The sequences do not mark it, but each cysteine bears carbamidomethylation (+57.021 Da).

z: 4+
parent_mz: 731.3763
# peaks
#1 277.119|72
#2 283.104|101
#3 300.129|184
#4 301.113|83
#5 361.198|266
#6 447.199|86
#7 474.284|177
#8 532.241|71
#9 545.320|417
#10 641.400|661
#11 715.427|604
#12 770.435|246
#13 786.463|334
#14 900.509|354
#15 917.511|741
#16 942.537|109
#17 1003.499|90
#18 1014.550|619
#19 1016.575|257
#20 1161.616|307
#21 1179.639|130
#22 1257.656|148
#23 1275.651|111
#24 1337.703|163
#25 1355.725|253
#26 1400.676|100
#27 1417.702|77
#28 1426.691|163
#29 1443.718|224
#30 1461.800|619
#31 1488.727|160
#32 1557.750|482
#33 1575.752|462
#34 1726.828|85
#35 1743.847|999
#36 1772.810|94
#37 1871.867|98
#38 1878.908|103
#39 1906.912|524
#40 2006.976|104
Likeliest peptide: KQAEANKPYGGICASPAYVFEPNGLLK
Match probability: 90%
Mods: only the fixed ones; Precursor error: +0.5 ppm; Intensity explained: 52%; Bonds covered: 9 of 26; Stretches of unproven order: K1-I12, P16-A17, P22-K27
Explained peaks:
641.400 → y6
770.435 → y7
917.511 → y8
1016.575 → y9
1179.639 → y10
1257.656 → b12
1417.702 → b13
1488.727 → b14
1575.752 → b15
1743.847 → b17
1906.912 → b18
1003.499 → b19²⁺
1161.616 → y10-H2O
1400.676 → b13-NH3
1557.750 → b15-H2O
1726.828 → b17-NH3
1878.908 → a18
277.119 → int(FE)

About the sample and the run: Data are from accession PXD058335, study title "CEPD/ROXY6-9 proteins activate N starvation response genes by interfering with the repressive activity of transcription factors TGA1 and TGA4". The sample was obtained from Arabidopsis thaliana. Enzyme: trypsin. Mass spectrometer: Q Exactive HF. These are deconvoluted peaks, so an ion of higher charge, the precursor included, can appear at its 1+ m/z.